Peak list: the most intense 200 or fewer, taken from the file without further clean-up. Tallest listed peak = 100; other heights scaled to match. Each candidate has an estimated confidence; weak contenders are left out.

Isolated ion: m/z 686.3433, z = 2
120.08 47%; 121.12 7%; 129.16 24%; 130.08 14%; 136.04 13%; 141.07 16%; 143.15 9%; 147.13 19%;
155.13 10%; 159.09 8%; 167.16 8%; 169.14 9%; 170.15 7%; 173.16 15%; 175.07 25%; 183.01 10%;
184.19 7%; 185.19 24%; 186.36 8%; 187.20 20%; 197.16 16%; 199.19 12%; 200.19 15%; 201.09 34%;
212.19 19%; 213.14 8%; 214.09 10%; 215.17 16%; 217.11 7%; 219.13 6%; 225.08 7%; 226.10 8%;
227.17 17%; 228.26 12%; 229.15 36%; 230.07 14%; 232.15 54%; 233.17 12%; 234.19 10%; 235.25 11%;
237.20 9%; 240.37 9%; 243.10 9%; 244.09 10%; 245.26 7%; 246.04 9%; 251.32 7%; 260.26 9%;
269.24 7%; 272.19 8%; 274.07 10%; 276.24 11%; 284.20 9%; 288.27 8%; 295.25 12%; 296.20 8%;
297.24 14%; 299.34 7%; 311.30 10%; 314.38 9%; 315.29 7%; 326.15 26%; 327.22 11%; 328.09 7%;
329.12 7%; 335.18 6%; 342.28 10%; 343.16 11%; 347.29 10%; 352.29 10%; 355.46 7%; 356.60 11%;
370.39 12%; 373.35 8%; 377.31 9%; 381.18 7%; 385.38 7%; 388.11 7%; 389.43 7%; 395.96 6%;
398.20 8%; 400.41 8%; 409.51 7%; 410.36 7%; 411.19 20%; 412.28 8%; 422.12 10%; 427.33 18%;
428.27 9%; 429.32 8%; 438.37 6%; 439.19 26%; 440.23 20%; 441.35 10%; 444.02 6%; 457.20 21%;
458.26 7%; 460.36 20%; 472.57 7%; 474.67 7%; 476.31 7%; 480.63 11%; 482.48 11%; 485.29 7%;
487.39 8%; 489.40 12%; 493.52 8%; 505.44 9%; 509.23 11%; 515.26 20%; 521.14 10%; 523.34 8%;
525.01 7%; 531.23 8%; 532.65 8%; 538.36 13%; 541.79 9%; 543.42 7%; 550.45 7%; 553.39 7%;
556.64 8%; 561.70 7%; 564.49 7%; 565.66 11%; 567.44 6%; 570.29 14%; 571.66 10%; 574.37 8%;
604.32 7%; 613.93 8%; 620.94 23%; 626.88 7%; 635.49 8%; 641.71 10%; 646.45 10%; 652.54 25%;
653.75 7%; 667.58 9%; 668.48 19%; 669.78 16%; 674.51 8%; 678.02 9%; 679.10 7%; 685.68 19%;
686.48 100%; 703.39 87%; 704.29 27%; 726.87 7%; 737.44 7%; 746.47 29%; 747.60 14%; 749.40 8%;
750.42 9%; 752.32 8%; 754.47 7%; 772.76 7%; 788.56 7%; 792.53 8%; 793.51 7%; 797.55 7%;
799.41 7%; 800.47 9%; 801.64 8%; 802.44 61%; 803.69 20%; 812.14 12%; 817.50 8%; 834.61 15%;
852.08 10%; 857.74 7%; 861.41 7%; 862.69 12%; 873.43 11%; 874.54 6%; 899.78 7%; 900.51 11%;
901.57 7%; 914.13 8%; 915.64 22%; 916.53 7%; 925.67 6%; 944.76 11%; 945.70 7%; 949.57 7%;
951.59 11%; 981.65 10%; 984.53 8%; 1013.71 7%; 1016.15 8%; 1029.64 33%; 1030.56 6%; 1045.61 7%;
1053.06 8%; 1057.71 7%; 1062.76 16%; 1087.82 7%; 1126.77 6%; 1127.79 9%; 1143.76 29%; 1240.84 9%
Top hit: MPNNLVGWLDGR
Est. probability: 99%
Theoretical neutral mass: 1370.6765 Da | Matched intensity: 24% | Bond coverage: 10 of 11 | From protein: dCTP deaminase (dcd, P57209) | Protein positions: 99-110
Fragment ions: [(159.09, "W immonium"), (175.07, "y1+"), (201.09, "a2+"), (215.17, "y2-NH3+"), (229.15, "b2+"), (232.15, "y2+"), (326.15, "b3-NH3+"), (343.16, "b3+"), (347.29, "y3+"), (439.19, "b4-H2O+"), (457.20, "b4+"), (460.36, "y4+"), (553.39, "b5-NH3+"), (570.29, "b5+"), (646.45, "y5+"), (703.39, "y6+"), (704.29, "y6+ M+1"), (802.44, "y7+"), (915.64, "y8+"), (916.53, "y8+ M+1"), (1029.64, "y9+"), (1030.56, "y9+ M+1"), (1143.76, "y10+")]

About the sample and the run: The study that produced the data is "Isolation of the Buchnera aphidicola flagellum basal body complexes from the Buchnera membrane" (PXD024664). This sample is of Buchnera aphidicola str. APS (Acyrthosiphon pisum) origin. Experimental condition: strain: APS (symbiont of Acyrthosiphon pisum); material: Buchnera cells isolated from pea aphids; host: Acyrthosiphon pisum line LSR1, 4th instar. Peptides were generated by digestion with trypsin. The spectra were recorded on Orbitrap Fusion. MS2 resolution: low (0.5 m/z tolerance).